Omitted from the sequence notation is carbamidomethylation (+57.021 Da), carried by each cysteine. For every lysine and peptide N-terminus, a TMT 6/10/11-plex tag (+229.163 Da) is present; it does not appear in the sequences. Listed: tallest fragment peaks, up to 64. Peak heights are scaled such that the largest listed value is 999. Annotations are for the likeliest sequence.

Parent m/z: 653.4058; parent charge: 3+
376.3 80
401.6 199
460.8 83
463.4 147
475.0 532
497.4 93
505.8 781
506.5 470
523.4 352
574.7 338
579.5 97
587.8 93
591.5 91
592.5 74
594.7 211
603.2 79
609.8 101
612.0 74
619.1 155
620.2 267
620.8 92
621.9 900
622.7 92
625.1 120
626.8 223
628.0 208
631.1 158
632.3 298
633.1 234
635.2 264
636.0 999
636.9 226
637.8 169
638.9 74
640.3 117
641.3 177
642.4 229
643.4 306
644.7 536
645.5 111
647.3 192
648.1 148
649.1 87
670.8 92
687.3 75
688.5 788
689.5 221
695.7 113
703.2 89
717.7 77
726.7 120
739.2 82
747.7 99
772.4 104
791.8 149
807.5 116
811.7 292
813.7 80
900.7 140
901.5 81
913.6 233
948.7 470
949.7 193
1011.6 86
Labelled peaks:
376.3,y1
401.6,b3(2+)
463.4,y2
475.0,b4(2+)
505.8,y7(2+)
523.4,b5(2+)
579.5,y8(2+)
591.5,y3
636.0,y9(2+) or b7(2+)
688.5,y4 or b2
913.6,y6
948.7,b4
949.7,b4 13C
Possible peptides:
* KTLFPPQPQSK, 99%
Modified residues: only the fixed ones
Theoretical neutral mass: 1957.1969 Da
Precursor mass error: -0.7 ppm
Intensity explained: 36%
Source protein: Zinc finger protein 609 (ZNF609, O15014)
Position in protein: 877-887
Protein's organism: Homo sapiens
Residues the ladder does not order: K1-L3, P6-P8

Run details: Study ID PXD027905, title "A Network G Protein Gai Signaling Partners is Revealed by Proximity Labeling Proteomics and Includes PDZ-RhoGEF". The material is from Homo sapiens. Proteolytic enzyme: trypsin. MS instrument: Orbitrap Fusion | fragmentation: CID. Expect fragment mass errors of up to 0.5 m/z.